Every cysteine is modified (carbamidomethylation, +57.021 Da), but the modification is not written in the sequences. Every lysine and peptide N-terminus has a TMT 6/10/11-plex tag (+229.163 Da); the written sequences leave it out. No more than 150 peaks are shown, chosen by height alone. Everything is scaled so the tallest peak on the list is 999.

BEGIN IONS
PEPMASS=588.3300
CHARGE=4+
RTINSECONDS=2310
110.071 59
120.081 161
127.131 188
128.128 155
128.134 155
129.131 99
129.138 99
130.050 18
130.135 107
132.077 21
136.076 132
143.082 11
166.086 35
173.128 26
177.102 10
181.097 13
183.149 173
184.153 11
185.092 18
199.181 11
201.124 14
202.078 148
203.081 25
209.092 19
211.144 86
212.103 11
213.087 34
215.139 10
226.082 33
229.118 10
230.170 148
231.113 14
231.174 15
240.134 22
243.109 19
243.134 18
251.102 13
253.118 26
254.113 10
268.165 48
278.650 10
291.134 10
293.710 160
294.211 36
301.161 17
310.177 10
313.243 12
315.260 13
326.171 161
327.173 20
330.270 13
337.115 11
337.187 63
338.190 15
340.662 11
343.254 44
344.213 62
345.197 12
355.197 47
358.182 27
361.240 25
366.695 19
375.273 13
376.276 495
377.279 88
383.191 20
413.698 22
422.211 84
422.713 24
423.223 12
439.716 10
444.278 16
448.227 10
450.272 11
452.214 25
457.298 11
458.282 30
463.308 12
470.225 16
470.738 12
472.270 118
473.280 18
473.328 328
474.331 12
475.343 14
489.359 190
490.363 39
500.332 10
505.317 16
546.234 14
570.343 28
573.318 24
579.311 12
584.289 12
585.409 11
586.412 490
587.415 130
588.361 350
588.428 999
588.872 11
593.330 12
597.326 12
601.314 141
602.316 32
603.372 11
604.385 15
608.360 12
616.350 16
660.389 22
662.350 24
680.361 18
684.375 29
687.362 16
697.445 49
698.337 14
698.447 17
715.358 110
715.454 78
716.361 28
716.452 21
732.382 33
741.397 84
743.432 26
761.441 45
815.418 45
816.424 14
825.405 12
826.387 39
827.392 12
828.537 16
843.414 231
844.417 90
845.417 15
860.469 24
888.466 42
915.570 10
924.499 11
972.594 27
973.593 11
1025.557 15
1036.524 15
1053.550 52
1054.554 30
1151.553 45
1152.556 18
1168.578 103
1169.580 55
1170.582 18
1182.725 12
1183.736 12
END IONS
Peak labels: [(127.131, "reporter"), (128.128, "reporter"), (128.134, "reporter"), (129.131, "reporter"), (129.138, "reporter"), (130.135, "reporter"), (173.128, "internal-SI-CO"), (183.149, "internal-PI-CO"), (184.153, "internal-PI-CO M+1"), (185.092, "internal-DP-CO"), (201.124, "internal-SI"), (211.144, "internal-PI"), (213.087, "internal-DP"), (215.139, "internal-IE-CO"), (229.118, "internal-ID"), (230.170, "intact tag"), (231.174, "intact tag M+1"), (243.109, "internal-NQ"), (243.134, "internal-IE"), (268.165, "internal-PLG"), (293.710, "y3²⁺"), (294.211, "y3²⁺ M+1"), (326.171, "internal-PID"), (327.173, "internal-PID M+1"), (344.213, "b1"), (355.197, "internal-PLGS"), (376.276, "y1"), (377.279, "y1 M+1"), (383.191, "internal-DPLG"), (423.223, "internal-PIDP"), (444.278, "a2"), (472.270, "b2"), (489.359, "y2"), (490.363, "y2 M+1"), (573.318, "a3"), (584.289, "b3-NH3"), (586.412, "y3"), (587.415, "y3 M+1"), (593.330, "internal-PIDPLG"), (597.326, "internal-PLGSIE"), (601.314, "b3"), (602.316, "b3 M+1"), (687.362, "a4"), (697.445, "y4-H2O"), (698.337, "b4-NH3"), (698.447, "y4-H2O M+1"), (715.358, "b4"), (715.454, "y4"), (716.361, "b4 M+1"), (716.452, "y4 M+1"), (815.418, "a5"), (816.424, "a5 M+1"), (825.405, "b5-H2O"), (826.387, "b5-NH3"), (827.392, "b5-NH3 M+1"), (828.537, "y5"), (843.414, "b5"), (844.417, "b5 M+1"), (845.417, "b5 M+2"), (915.570, "y6"), (972.594, "y7"), (973.593, "y7 M+1"), (1025.557, "a7"), (1036.524, "b7-NH3"), (1053.550, "b7"), (1054.554, "b7 M+1"), (1151.553, "b8-NH3"), (1152.556, "b8-NH3 M+1"), (1168.578, "b8"), (1169.580, "b8 M+1"), (1170.582, "b8 M+2"), (1182.725, "y9"), (1183.736, "y9 M+1")]
Top hit: NQENQPIDPLGSIEPLK (99%)
Mass error: -1.6 ppm
Cleavages seen: 14 of 16
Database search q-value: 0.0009
Neutral mass: 2349.291 Da
Termini: one end was not made by the enzyme

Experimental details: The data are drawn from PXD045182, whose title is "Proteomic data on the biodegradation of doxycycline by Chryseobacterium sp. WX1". organism=Chryseobacterium sp. P567. Conditions of this sample: strain: WX1; material: cells; time: 24 h; medium: doxycycline degradation medium. The enzyme used for digestion was trypsin. The instrument in this experiment was Orbitrap Exploris 480; ions were fragmented by HCD.